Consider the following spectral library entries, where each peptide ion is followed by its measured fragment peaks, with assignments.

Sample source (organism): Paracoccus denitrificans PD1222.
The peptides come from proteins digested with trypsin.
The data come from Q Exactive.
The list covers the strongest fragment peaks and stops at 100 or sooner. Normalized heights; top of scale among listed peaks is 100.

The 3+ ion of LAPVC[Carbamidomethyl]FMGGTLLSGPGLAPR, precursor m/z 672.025
143.118	16
147.113	5
155.082	5
157.134	35 = a2+
159.093	4
169.134	20
171.113	16
175.119	22 = y1+
182.128	4
183.113	20
183.149	4
185.129	37 = b2+
186.088	6
187.145	4
197.128	20
199.180	6
200.104	6
200.139	11
201.124	43
211.145	3
213.087	16
215.139	11
219.149	4
226.154	4
227.468	5
228.136	5
229.119	65
229.154	5
230.119	5
246.181	35
247.145	4
256.165	4
272.172	16 = y2+
299.171	6
300.155	36
305.687	29 = y6++
326.175	5
342.204	42
344.147	7
353.257	4
357.163	5 = int(PVC[Carbamidomethyl])
359.266	13
367.235	4
371.194	21
413.239	12
416.679	4
456.289	6 = y4+
457.229	5
459.224	6
466.247	4
473.222	6
488.311	6
500.238	7
504.228	5 = int(PVC[Carbamidomethyl]F)
505.253	4
513.314	19 = y5+
514.252	5
525.265	4
587.377	11
610.368	60 = y6+
613.317	4
622.638	14
635.276	4
642.309	7
660.342	5
667.387	56 = y7+
684.355	5
688.348	4 = b6+
702.406	12
705.336	21
717.376	12
736.401	4 = y8-H2O+
754.423	100 = y8+
770.875	7
771.377	13
820.367	4
821.379	5
827.406	5
827.921	6
832.347	22
849.498	4 = y9-H2O+
850.362	5
858.496	42
859.339	4
859.489	22
867.512	27 = y9+
884.921	5
885.421	13
929.530	42
933.435	4 = b9+
945.437	7
963.443	4
980.603	5 = y10+
1000.573	29
1016.471	16 = b10-H2O+
1034.483	5 = b10+
1113.657	4
1114.661	4
1129.562	4 = b11-H2O+
1228.667	4
Estimated confidence: 0.99